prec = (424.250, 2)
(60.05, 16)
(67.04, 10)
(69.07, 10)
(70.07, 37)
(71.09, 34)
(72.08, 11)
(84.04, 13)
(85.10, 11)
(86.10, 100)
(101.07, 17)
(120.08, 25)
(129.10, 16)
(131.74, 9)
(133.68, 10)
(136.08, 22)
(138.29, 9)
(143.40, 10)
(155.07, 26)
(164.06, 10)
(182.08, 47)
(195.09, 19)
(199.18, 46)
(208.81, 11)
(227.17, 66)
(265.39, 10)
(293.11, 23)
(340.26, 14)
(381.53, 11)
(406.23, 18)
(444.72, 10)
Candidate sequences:
#1 LIIPTQY | moderate, 75%
Observed mass: 846.485 Da
Identified fragments: imm(P) = 70.07, imm(Q-NH3) = 84.04, imm(L/I) = 86.10, imm(Q) = 101.07, imm(Y) = 136.08, y1 = 182.08, a2 = 199.18, b2 = 227.17, y2-NH3 = 293.11, b3 = 340.26

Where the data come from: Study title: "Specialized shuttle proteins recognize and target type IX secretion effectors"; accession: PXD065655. Sample organism: Flavobacterium johnsoniae. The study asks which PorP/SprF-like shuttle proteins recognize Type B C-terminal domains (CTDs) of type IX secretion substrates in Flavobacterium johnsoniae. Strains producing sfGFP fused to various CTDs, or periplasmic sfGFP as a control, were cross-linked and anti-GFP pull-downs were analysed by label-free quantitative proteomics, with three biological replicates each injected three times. Conditions of this sample: strain: CJ1827 (streptomycin-resistant derivative of ATCC 17061); material: cell lysate; medium: Casitone Yeast Extract (CYE); extract: anti-GFP co-immunoprecipitation after DSSO cross-linking. The peptides result from digestion with trypsin. Which instrument? Q Exactive Plus. Multiply charged fragments may be listed at their singly charged m/z, since the data were charge-deconvoluted.